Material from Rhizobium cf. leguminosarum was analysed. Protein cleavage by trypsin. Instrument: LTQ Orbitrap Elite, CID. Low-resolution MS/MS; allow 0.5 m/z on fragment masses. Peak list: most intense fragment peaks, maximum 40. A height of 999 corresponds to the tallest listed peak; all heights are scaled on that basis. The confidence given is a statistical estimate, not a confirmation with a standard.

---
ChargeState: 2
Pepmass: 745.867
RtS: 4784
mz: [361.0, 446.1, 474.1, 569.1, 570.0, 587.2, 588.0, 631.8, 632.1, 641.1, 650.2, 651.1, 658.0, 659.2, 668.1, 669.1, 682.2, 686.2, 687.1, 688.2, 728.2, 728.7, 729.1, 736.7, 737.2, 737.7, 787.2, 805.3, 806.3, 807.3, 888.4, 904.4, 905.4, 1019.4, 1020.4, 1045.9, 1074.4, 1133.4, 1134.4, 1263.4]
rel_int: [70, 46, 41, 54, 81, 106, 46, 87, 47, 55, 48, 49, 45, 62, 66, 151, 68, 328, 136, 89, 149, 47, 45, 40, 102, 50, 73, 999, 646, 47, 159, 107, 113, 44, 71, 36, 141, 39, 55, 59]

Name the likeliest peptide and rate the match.
VEENDVPSFLWR
Probability: 99%
Other candidates: none found

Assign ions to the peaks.
* 805.3 = y6
* 806.3 = y6 iso1
* 686.2 = b6
* 669.1 = b6-NH3
* 687.1 = b6 iso1
* 904.4 = y7
* 587.2 = b5
* 631.8 = y10^2
* 570.0 = b5-NH3
* 361.0 = y2
* 569.1 = b5-H2O
* 588.0 = b5 iso1
* 1019.4 = y8
* 474.1 = y3
* 736.7 = precursor-H2O^2
* 1133.4 = y9

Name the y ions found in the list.
y2, y3, y6, y7, y8, y9 and y10.

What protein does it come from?
Vitamin B12-dependent ribonucleotide reductase (A4U53_09525, A0A179BB70, Rhizobium leguminosarum), residues 72 to 83; it is shared, with other genes numbering 21.

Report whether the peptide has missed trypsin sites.
Zero missed sites.